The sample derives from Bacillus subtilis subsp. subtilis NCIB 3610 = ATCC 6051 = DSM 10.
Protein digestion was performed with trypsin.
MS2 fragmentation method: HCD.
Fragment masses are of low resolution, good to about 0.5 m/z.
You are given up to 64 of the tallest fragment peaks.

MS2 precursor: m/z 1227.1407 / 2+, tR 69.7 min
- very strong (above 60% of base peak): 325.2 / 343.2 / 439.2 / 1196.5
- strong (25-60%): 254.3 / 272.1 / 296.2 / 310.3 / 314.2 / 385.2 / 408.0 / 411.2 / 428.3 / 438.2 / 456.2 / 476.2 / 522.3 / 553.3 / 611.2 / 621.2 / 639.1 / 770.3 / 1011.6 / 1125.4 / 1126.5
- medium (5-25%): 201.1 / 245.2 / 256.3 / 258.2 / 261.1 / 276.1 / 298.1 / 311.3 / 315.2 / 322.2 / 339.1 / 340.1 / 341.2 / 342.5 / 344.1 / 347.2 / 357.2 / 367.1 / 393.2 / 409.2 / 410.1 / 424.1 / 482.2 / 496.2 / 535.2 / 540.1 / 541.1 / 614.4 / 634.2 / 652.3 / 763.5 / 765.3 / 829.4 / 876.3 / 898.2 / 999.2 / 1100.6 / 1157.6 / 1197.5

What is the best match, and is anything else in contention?
LSLAAPVLETVYANLQMYEAEK [firm, 99%]

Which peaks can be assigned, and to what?
- 201.1: b2
- 276.1: y2
- 296.2: b3-H2O
- 314.2: b3
- 347.2: y3
- 357.2: a4
- 367.1: b4-H2O
- 385.2: b4
- 438.2: b5-H2O
- 456.2: b5
- 476.2: y4
- 535.2: b6-H2O
- 553.3: b6
- 621.2: y5-H2O
- 634.2: b7-H2O
- 639.1: y5
- 652.3: b7
- 765.3: b8
- 770.3: y6
- 898.2: y7
- 1125.4: y9
- 1126.5: y9 13C
- 1196.5: y10
- 1197.5: y10 13C